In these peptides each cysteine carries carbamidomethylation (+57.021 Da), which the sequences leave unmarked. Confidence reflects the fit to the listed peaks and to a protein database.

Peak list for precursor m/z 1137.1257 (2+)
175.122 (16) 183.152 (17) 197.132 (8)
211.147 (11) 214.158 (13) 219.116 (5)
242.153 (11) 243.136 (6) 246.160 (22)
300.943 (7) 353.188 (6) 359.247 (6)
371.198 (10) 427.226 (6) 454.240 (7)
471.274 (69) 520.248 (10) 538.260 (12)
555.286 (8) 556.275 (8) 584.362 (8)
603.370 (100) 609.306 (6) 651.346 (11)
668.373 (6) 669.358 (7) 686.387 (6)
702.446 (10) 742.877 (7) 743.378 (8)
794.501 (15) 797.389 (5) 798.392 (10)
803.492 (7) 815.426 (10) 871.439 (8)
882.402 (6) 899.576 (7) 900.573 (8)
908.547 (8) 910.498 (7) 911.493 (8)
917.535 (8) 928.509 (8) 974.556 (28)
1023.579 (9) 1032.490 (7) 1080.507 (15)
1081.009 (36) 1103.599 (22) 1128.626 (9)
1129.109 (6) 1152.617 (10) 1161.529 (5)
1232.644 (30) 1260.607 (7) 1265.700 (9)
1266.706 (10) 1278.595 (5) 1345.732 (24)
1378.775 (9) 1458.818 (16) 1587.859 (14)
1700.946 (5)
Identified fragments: y1+ +R at 175.122 | y2+ +A at 246.160 | y3+ +I at 359.247 | y5+ +PF at 603.370 | y6+ +V at 702.446 | y7+ +T at 803.492 | y8+ +N at 917.535 | y9+ +G at 974.556 | y10+ +E at 1103.599 | y11+ +E at 1232.644 | y12+ +L at 1345.732 | y13+ +L at 1458.818 | y14+ +E at 1587.859 | y15+ +L at 1700.946 | b2+ +QI at 242.153 | b3+ +E at 371.198 | b6+ +TTL at 686.387 | b7+ +E at 815.426 | b8+ +L at 928.509 | b3-H2O+ at 353.188 | b4-H2O+ at 454.240 | b5-H2O+ at 555.286 | b5-NH3+ at 556.275 | b6-H2O+ at 668.373 | b6-NH3+ at 669.358 | b8-H2O+ at 910.498 | b8-NH3+ at 911.493 | b9-H2O+ at 1023.579 | a2+ at 214.158 | int. VP at 197.132 | int. IE at 243.136
Likeliest peptide: QIETTLELLEEGNTVPFIAR
ID confidence: confident
Explained intensity: 55%; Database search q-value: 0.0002; Protein: RNA helicase transcriptional accessory protein (tex, A0A1D2LP95); Position in protein: 19-38; Residues whose order the peaks leave open: Q1-I2, P16-F17

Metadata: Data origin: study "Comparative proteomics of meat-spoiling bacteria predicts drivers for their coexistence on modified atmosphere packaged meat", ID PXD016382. Sample details: material: bacterial cells; medium: meat simulation medium; time: exponential growth phase. Protease: trypsin. Tandem mass spectra were obtained on Q Exactive HF-X by means of HCD fragmentation.